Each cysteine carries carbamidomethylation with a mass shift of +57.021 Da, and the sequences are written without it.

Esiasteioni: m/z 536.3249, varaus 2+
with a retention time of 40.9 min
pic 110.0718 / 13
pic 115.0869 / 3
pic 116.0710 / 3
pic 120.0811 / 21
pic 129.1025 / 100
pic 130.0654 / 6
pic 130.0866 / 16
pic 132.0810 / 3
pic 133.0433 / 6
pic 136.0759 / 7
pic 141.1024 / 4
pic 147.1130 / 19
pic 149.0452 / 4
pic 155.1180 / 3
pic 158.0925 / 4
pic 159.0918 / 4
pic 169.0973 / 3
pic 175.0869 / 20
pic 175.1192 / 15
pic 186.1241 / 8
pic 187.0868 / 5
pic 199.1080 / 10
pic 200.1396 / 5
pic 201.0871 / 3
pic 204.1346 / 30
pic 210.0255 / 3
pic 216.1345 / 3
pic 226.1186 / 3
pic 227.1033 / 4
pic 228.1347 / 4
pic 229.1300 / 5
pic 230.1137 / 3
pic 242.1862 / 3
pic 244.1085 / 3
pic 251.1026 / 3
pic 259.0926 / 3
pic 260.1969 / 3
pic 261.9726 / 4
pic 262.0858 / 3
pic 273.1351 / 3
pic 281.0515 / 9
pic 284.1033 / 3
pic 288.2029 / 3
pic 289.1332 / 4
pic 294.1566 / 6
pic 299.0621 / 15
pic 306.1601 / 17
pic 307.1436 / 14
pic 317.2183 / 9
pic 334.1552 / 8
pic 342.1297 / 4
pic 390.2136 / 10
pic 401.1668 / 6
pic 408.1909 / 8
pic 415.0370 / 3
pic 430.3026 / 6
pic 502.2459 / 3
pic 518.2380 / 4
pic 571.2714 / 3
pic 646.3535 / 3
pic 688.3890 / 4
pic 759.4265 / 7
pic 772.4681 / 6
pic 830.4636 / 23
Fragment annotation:
147.11,y1
260.20,y2
317.22,y3
430.30,y4
688.39,y6
759.43,y7
830.46,y8
242.19,b2
129.10,y1-H2O
130.09,y1-NH3
First choice: LKAAEEIGIK (confidence 99%)
Mods: none
Molecular formula: C48H86N12O15
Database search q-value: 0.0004
Protein: C-1-tetrahydrofolate synthase, cytoplasmic (Mthfd1, Q922D8)
Residues: 57-66
Stretches of unproven order: L1-K2

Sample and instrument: In terms of species, the sample is from Mus musculus. Conditions of this sample: strain: C57BL/6J; material: isolated lung alveolar type 2 cells; genotype: Sftpc I73T knock-in (I73T/CreERT). Proteolysis: trypsin. Data were collected with HCD fragmentation on Q Exactive HF.